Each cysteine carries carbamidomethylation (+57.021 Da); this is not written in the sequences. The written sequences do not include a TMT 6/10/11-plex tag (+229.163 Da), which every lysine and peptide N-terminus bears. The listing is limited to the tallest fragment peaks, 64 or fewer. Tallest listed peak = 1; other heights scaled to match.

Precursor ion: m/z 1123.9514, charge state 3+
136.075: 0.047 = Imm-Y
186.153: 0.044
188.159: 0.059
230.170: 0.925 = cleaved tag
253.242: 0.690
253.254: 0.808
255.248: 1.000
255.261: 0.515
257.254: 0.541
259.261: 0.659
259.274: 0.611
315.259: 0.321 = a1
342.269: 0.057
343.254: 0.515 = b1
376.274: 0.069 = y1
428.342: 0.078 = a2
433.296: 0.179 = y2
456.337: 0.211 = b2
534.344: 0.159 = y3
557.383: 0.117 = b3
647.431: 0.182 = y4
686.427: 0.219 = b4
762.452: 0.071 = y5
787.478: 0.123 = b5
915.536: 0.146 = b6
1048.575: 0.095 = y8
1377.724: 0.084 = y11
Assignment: LITETQYNDNTLKSELNTADITGK (0.99)
Calculated mass: 3368.8284 Da | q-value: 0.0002 | Measured neutral mass: 3368.832 Da | Residues the ladder does not order: Y7-K13, S14-L16, N17-A19

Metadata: Organism: Mytilus galloprovincialis. Experimental condition: material: oocytes; multiplexed conditions: seawater control, DMSO 1.5 M, ethylene glycol 1.5 M, each cryoprotectant with flash freezing or monitored slow freezing; fraction: 5. Cleavage enzyme: trypsin. Data were collected on LTQ Orbitrap Elite.